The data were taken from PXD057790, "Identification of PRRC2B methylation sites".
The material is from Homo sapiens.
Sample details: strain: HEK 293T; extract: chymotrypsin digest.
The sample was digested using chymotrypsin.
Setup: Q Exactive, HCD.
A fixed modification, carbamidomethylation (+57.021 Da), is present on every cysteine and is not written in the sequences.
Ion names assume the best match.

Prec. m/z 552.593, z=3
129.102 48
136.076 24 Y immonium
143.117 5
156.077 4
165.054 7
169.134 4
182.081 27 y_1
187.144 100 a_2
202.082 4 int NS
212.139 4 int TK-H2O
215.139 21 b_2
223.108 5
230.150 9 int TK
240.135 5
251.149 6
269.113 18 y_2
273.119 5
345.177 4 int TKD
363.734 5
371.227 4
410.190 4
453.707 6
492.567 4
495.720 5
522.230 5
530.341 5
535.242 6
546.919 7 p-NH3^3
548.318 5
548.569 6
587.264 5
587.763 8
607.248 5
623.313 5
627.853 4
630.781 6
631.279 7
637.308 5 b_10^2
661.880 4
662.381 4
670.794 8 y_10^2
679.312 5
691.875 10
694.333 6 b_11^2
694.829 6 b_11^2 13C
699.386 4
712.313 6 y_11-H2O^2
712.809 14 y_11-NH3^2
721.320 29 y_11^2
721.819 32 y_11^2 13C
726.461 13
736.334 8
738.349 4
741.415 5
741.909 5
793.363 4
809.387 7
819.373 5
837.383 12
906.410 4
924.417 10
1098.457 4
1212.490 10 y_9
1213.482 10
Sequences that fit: {"TLTKDEYERHNSY": "99%"}
Elemental formula: C71H106N20O26
Intensity explained: 52%
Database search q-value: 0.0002
Neutral mass: 1654.757 Da
Stretches of unproven order: T1-L2, D5-H10